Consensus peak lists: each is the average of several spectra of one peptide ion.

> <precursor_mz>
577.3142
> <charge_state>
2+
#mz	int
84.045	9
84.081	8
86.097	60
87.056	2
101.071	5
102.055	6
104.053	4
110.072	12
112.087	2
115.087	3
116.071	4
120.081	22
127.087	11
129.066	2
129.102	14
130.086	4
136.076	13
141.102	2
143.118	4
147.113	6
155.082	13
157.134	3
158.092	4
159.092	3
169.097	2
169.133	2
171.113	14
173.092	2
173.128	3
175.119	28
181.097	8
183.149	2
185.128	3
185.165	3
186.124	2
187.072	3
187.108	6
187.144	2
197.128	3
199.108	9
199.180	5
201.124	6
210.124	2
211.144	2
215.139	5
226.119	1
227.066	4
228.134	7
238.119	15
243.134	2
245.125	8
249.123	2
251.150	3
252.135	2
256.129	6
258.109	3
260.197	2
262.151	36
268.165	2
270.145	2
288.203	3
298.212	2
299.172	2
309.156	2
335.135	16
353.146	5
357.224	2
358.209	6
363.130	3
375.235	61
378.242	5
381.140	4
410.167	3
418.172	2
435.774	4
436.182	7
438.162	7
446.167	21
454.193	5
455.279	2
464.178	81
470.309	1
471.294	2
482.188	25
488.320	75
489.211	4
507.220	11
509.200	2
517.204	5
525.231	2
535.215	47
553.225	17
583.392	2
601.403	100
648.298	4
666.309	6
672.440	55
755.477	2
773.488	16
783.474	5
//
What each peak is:
y(1) 175.119
y(2) 262.151
y(3) 375.235
y(4) 488.320
y(5) 601.403
y(6) 672.440
y(7) 773.488
y(8)^2+ 435.774
b(2) 227.066
b(4) 381.140
b(5) 482.188
b(6) 553.225
b(7) 666.309
y(1)-NH3 158.092
y(2)-NH3 245.125
y(3)-H2O 357.224
y(3)-NH3 358.209
y(4)-H2O 470.309
y(4)-NH3 471.294
y(5)-H2O 583.392
y(7)-H2O 755.477
y(7)-H2O^2+ 378.242
y(9)-H2O^2+ 455.279
b(4)-H2O 363.130
b(5)-H2O 464.178
b(6)-H2O 535.215
b(7)-H2O 648.298
a(1) 84.045
a(4) 353.146
a(5) 454.193
a(6) 525.231
internal GP-CO 127.087
internal GP 155.082
internal AL-CO 157.134
internal PT-CO 171.113
internal TA 173.092
internal LS-CO 173.128
internal PT-H2O 181.097
internal AL 185.128
internal PT 199.108
internal LS 201.124
internal GPT-H2O 238.119
internal PTA-H2O 252.135
internal GPT 256.129
internal PTA 270.145
internal ALI 298.212
immonium L/I 86.097
immonium R-NH3 112.087
Rank 1: Q[Gln->pyro-Glu]DGPTALILSR
Match probability: 99%
PTMs: cyclisation to pyroglutamate on Q1 | Species: Escherichia coli

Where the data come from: The sample material stems from Escherichia coli. MS/MS fragmentation: HCD.